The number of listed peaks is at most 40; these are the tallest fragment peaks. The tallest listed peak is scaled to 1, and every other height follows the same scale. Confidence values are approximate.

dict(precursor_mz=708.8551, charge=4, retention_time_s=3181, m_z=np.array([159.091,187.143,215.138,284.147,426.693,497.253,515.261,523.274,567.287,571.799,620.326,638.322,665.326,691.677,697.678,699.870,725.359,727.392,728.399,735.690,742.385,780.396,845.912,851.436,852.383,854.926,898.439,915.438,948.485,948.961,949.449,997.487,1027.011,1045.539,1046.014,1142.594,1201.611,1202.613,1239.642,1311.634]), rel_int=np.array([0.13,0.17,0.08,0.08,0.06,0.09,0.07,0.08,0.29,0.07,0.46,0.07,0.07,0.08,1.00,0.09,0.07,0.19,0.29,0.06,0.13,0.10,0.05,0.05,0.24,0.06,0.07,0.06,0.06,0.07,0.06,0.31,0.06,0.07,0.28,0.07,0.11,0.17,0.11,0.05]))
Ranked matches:
* LSWGALNPPTSSSSAHPPPPAAAAPAHDK [very high]
Calculated mass: 2831.3991 Da | Explained intensity: 71% | Backbone bonds with an ion: 15 of 28 | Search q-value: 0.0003 | Protein match: BY PROTMAP: gi|472586274|gb|EMS23802.1| heat shock transcription factor [Rhodosporidium toruloides NP11] gi|647397640|emb|CDR40844.1| RHTO0S05e07866g1_1 [Rhodosporidium toruloides] (FGENESH: predicted gene_12.184, A0A0K3CMF8) | Species: Rhodotorula toruloides
Ions assigned:
mz,ion
567.29,y5+
284.15,y5++
638.32,y6+
780.40,y8+
851.44,y9+
948.49,y10+
1045.54,y11+
523.27,y11++
1142.59,y12+
571.80,y12++
1239.64,y13+
620.33,y13++
854.93,y18++
898.44,y19++
948.96,y20++
997.49,y21++
665.33,y21+++
1046.01,y22++
697.68,y22+++
735.69,y23+++
515.26,b5+
742.39,b7+
845.91,b17++
1027.01,b21++
497.25,b5-H2O+
725.36,b7-NH3+
159.09,imm. W

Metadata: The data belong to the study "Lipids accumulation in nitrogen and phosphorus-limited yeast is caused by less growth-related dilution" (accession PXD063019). Species listed for the study: Yarrowia lipolytica and Rhodotorula toruloides. Sample details: strain: IFO0880; material: cells; method: label-free data-dependent acquisition, Orbitrap Fusion Lumos. The sample was digested using trypsin. Precursor fragmentation: HCD.